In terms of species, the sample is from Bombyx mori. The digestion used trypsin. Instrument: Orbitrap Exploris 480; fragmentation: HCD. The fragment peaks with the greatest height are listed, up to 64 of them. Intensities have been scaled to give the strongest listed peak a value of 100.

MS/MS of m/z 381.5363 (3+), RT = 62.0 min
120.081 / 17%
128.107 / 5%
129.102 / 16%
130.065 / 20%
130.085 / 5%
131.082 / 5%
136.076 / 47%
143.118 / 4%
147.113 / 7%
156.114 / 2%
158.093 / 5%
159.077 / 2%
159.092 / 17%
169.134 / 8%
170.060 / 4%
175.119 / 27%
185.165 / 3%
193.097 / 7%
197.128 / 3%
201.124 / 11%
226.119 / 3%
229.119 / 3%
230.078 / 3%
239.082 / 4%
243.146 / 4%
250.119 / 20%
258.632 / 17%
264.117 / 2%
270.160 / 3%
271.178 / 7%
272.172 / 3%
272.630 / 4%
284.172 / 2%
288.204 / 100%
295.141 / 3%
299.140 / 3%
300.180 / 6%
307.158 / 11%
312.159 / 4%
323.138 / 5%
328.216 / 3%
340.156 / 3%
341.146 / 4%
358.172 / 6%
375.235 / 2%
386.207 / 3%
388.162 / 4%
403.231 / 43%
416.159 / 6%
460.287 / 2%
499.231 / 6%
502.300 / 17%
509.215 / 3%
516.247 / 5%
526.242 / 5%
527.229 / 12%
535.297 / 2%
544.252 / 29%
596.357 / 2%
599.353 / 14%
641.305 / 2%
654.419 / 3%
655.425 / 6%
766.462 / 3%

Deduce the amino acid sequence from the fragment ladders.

Given a precursor m/z of 381.5363 and a charge of 3+, the neutral mass equals 1141.587 Da.

y series (read from the C-terminus; start 19.018, water plus a proton):
y1 175.119: +156.101 = R
y2 288.204: +113.085 = L/I
y3 403.231: +115.027 = D
y4 502.300: +99.069 = V
y5 599.353: +97.053 = P
The gap from the last y ion to the whole peptide (MH+) is 543.24, which corresponds to an unresolved gap

From a start of one proton (1.007), the b ions read from the N-terminal end:
b2 243.146: +242.139 = possibly E + L/I, or K + N
b3 358.172: +115.026 = D
b4 544.252: +186.080 = W
b5 641.305: +97.053 = P

Partial sequence: [gap 242.139]DWPVDLR. Read L as L or I.

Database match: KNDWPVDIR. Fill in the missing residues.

The gap of 242.139 is KN, calculated 242.138.
Peptide mass: 1141.588 Da (calculated).

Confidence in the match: 0.99
Assignments: 288.20 (y_2), 403.23 (y_3), 544.25 (b_4), 175.12 (y_1), 159.09 (W immonium), 502.30 (y_4), 599.35 (y_5), 527.23 (b_4-NH3), 201.12 (internal DI-CO), 169.13 (internal PV-CO), 271.18 (y_2-NH3), 300.18 (y_5++), 358.17 (b_3), 416.16 (internal NDW), 158.09 (y_1-NH3), 526.24 (b_4-H2O), 272.63 (b_4++), 243.15 (b_2), 312.16 (internal PVD), 341.15 (b_3-NH3), 230.08 (internal ND), 226.12 (b_2-NH3), 229.12 (internal DI), 386.21 (y_3-NH3), 197.13 (internal PV), 641.31 (b_5), 264.12 (b_4-NH3++)